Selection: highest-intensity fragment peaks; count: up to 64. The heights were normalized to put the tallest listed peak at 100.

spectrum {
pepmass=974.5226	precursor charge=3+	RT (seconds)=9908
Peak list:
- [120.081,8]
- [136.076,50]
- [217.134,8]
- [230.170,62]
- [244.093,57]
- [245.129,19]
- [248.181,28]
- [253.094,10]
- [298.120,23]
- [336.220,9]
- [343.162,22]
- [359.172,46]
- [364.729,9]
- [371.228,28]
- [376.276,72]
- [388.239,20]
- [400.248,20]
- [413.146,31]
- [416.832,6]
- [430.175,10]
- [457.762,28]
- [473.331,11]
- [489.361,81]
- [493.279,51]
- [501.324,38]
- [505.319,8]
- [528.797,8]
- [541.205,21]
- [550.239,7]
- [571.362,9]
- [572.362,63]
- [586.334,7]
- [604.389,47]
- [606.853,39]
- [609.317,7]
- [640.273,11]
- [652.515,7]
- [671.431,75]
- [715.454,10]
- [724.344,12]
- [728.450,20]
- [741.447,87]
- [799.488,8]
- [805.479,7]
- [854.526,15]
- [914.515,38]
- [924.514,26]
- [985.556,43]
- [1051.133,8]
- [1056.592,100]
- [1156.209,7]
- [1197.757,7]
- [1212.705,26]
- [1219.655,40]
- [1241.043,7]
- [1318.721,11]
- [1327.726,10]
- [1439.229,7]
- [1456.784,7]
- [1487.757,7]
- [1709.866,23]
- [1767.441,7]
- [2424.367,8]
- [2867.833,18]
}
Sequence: [+229.1629]-TGIAVGADAAYVFEDPFNIHDLK[+229.1629]
Probability correct: 0.99
PTMs: a TMT 6/10/11-plex tag on the N-terminus and a TMT 6/10/11-plex tag on K23; Chemical formula: C129[13C]8H207N29[15N]2O39; Mass error: +2.8 ppm; Share of listed intensity explained: 74%; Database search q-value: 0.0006; From protein: ATP-dependent 6-phosphofructokinase, liver type (PFKL, P17858); Location: 583-605; Protein's organism: Homo sapiens; Termini: one end was not made by the enzyme; Order taken from the database: T1-G2, F13-E14, P16-N18
Peak labels: 376.276 -> y1, 489.361 -> y2, 604.389 -> y3, 741.447 -> y4, 371.228 -> y4^2, 854.526 -> y5, 1212.705 -> y8, 606.853 -> y8^2, 1327.726 -> y9, 388.239 -> b2, 501.324 -> b3, 572.362 -> b4, 671.431 -> b5, 728.450 -> b6, 799.488 -> b7, 914.515 -> b8, 985.556 -> b9, 1056.592 -> b10, 1219.655 -> b11, 1318.721 -> b12, 1709.866 -> b15, 473.331 -> a3, 217.134 -> internal-PF-CO, 244.093 -> internal-GAD, 245.129 -> internal-PF, 253.094 -> internal-HD, 343.162 -> internal-VGAD, 359.172 -> internal-PFN, 609.317 -> internal-PFNIH, 724.344 -> internal-PFNIHD, 120.081 -> immonium F, 136.076 -> immonium Y, 230.170 -> intact tag

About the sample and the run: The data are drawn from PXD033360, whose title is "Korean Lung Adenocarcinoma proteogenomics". The sample analysed here came from Homo sapiens. The sample: material: lung tissue; clinical group: never-smoker lung adenocarcinoma without EGFR or ALK alteration; extract: tryptic peptides, high-pH reversed-phase fraction, global proteome; fraction: 12. Digestion of the proteins employed trypsin. Spectra from Q Exactive, fragmentation method HCD.